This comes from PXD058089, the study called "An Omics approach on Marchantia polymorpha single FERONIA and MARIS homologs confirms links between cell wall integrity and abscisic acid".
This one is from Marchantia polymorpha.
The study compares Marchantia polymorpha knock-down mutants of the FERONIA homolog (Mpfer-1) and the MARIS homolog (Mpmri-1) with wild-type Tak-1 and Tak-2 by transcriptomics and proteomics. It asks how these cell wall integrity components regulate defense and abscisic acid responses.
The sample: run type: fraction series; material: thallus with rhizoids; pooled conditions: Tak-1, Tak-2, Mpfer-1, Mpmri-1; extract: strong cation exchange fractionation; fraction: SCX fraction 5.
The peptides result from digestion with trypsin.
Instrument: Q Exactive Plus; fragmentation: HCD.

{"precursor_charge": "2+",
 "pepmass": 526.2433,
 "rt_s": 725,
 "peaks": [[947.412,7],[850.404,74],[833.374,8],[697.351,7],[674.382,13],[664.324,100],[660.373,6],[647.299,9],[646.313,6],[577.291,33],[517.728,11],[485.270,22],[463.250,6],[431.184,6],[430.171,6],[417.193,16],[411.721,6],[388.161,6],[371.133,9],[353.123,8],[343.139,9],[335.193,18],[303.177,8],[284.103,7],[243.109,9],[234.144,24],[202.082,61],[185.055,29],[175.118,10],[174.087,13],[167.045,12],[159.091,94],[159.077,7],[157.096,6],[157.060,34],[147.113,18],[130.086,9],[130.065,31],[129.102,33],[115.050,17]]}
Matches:
1) SNWSNQTSK [firm, 99%]
Theoretical neutral mass: 1050.4730 Da | Precursor mass error: -0.9 ppm | Explained intensity: 73% | Cleavages seen: 7 of 8 | Order not shown by the fragments: S1-N2
Assignments:
* 129.102 = y1-H2O
* 130.086 = y1-NH3
* 147.113 = y1
* 159.091 = W immonium
* 174.087 = a2
* 185.055 = b2-NH3
* 202.082 = b2
* 234.144 = y2
* 243.109 = int. NQ
* 335.193 = y3
* 371.133 = b3-NH3
* 388.161 = b3
* 417.193 = y7-NH3++
* 463.250 = y4
* 517.728 = precursor-NH3++
* 577.291 = y5
* 646.313 = y6-H2O
* 647.299 = y6-NH3
* 664.324 = y6
* 833.374 = y7-NH3
* 850.404 = y7
* 947.412 = y8-NH3